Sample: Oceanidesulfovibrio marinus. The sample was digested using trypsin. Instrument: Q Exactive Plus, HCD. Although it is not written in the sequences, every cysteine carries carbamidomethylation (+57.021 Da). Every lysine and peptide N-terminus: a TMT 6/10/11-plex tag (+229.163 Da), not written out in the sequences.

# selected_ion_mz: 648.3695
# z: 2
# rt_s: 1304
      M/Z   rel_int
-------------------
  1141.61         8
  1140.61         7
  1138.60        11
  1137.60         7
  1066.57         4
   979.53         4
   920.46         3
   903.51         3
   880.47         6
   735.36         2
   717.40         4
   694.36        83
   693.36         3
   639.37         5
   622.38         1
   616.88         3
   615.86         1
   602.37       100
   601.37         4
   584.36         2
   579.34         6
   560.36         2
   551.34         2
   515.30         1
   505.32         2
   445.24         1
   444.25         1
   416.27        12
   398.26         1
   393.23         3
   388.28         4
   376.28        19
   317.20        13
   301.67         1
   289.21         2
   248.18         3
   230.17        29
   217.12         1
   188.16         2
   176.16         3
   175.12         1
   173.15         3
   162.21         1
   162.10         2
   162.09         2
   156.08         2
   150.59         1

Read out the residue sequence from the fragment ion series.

Charge 2+ and m/z 648.3695 put the neutral mass of the precursor at 1294.724 Da.

Stepping through the y ions from the C-terminus, beginning from water plus a proton (19.018):
y1 376.28: +357.26 = K(+229.16)
y2 505.32: +129.04 = E
y3 602.37: +97.05 = P
y4 717.40: +115.03 = D
y5 880.47: +163.07 = Y
y6 979.53: +99.06 = V
What remains between the final y ion and the whole peptide (MH+)? 316.20 = S with the terminal +229.16

From a start of one proton (1.007), the b ions read from the N-terminal end:
b1 317.20: +316.19 = S with the terminal +229.16
b2 416.27: +99.07 = V
b3 579.34: +163.07 = Y
b4 694.36: +115.02 = D
b6 920.46: +226.10 = possibly E + P (order not shown)
Mass difference, last b ion to MH+ minus H2O: 357.26 = K(+229.16)

So the match is SVYDPEK, and its mass works out to 1294.717 Da.

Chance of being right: 0.99
Interpreted peaks: intact tag = 230.17; a1 = 289.21; b1 = 317.20; y1 = 376.28; a2 = 388.28; b2-H2O = 398.26; b2 = 416.27; y2 = 505.32; a3 = 551.34; b3 = 579.34; y3-H2O = 584.36; y3 = 602.37; p-H2O²⁺ = 639.37; b4 = 694.36; y4 = 717.40; y5 = 880.47; b6 = 920.46; y6 = 979.53